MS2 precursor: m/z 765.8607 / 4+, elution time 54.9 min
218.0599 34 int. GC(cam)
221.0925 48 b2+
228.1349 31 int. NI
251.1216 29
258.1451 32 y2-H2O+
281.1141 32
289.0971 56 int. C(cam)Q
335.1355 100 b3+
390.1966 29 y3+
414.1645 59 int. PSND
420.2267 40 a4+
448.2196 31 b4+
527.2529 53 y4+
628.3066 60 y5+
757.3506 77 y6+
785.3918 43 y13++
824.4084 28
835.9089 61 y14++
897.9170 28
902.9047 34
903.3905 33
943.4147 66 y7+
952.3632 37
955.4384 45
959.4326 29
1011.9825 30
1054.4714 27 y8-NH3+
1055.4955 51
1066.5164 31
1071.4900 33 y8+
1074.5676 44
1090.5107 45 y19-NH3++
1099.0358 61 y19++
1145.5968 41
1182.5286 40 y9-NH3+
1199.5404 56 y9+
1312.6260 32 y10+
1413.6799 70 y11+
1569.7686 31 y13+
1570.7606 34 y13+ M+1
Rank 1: GYNIAGC(cam)QPSNDLTGVTLQQWETHNEK
ID confidence: confident
Alternative assignments: -
PTMs: carbamidomethylation on C7; Molecular formula: C130H198N38O46S; Precursor error: +3.1 ppm; Share of listed intensity explained: 72%; Bond coverage: 15 of 26; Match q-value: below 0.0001; Neutral mass: 3059.414 Da

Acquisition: The proteins underwent trypsin digestion. Fragmentation method: HCD.